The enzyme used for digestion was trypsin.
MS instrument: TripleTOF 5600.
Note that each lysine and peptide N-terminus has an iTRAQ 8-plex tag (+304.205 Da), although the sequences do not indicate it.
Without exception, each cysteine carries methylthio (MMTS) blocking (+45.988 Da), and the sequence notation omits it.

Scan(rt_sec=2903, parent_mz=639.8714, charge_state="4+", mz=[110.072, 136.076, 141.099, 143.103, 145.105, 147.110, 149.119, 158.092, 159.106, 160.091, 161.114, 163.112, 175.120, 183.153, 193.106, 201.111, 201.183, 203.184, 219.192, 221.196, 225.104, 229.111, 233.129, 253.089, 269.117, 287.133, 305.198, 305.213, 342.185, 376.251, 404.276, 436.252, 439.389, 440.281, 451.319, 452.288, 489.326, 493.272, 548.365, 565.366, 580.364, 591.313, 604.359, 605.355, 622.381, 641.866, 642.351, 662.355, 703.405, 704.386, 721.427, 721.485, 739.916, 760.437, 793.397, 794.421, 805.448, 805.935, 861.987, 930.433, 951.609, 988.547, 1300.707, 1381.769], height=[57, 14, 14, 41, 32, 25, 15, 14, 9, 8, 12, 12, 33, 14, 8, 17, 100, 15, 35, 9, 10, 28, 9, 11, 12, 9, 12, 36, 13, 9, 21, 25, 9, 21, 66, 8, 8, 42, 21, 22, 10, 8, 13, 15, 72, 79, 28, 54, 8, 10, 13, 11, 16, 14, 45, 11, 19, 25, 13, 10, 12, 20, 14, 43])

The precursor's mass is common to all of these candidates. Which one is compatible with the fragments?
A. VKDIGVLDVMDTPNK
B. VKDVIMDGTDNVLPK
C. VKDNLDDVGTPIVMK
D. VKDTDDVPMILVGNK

Candidate D: VKDTDDVPMILVGNK.

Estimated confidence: good, 90%
Peak annotations:
- tag ion, 305.213
- int. PMI, 342.185
- b1, 404.276
- y1, 451.319
- y2, 565.366
- y3-NH3, 605.355
- y3, 622.381
- b6++, 641.866
- b8++, 739.916
- b9++, 805.448
- b10++, 861.987
- b3, 951.609
- b7, 1381.769